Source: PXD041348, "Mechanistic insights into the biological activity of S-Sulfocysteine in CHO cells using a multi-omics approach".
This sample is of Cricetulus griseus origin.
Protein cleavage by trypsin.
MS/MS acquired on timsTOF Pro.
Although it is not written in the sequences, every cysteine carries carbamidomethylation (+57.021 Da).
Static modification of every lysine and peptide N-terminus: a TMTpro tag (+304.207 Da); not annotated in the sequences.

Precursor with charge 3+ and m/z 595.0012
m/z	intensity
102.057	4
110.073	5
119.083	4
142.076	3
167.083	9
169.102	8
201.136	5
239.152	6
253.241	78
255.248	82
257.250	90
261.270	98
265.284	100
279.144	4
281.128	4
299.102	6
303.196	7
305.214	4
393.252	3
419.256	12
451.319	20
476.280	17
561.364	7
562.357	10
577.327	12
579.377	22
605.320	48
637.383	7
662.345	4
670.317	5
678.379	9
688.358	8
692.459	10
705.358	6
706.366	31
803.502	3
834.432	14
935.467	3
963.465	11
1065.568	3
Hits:
1. NGETQEQLQK: 0.99
PTMs: only the fixed ones; Chemical formula: C63[13C]14H129N17[15N]4O26; Monoisotopic mass: 1781.9769 Da; Precursor mass error: +2.7 ppm; Matched intensity: 30%; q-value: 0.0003
Peaks accounted for:
- 305.21: tag ion
- 419.26: b1
- 451.32: y1
- 476.28: b2
- 561.36: y2-18
- 562.36: y2-17
- 577.33: a3
- 579.38: y2
- 605.32: b3
- 688.36: b4-18
- 692.46: y3
- 706.37: b4
- 803.50: y4-17
- 834.43: b5
- 935.47: a6
- 963.47: b6